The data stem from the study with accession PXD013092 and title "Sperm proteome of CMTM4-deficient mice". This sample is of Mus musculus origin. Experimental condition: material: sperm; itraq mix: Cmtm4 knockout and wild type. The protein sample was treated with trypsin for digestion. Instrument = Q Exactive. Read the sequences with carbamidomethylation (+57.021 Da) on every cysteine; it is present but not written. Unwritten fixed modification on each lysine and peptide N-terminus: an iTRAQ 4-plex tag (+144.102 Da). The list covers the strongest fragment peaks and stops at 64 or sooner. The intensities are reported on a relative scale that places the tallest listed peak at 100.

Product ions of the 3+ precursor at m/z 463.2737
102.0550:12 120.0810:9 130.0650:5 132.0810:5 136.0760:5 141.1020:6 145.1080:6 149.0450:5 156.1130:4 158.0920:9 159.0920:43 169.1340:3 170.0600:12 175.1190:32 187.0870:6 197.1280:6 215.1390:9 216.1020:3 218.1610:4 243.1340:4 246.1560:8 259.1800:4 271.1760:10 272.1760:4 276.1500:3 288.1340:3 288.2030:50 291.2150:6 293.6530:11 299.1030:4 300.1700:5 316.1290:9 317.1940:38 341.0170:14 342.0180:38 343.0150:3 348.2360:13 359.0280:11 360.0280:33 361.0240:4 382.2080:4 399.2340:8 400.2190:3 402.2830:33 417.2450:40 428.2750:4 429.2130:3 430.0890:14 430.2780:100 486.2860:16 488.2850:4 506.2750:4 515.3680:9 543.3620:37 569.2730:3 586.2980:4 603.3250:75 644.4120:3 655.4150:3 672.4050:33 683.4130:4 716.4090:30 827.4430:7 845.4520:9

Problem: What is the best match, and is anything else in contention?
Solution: {"TALLELWELR": "99%"}

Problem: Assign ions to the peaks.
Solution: 102.06 [imm E], 145.11 [intact tag], 158.09 [y1-17], 159.09 [imm W], 175.12 [y1], 215.14 [internal LE-28], 218.16 [a1], 243.13 [internal LE], 246.16 [b1], 271.18 [y2-17], 272.18 [internal LW-28], 288.13 [internal WE-28], 288.20 [y2], 293.65 [y4-17(2+)], 300.17 [internal LW], 316.13 [internal WE], 317.19 [b2], 399.23 [y3-18], 400.22 [y3-17], 402.28 [a3], 417.25 [y3], 429.21 [internal ELW], 430.28 [b3], 515.37 [a4], 543.36 [b4], 586.30 [y4-17], 603.33 [y4], 644.41 [a5], 672.41 [b5], 716.41 [y5], 827.44 [y6-18], 845.45 [y6]

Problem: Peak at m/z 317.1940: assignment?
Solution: The peak at m/z 317.1940 is the ion b2, which here means the first 2 residues (TA), charge 1+.

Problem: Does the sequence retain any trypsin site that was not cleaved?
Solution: None.

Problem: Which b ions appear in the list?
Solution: b1, b2, b3, b4 and b5.

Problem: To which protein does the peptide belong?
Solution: Spectrin alpha chain, non-erythrocytic 1 (Sptan1, P16546), residues 450 to 459.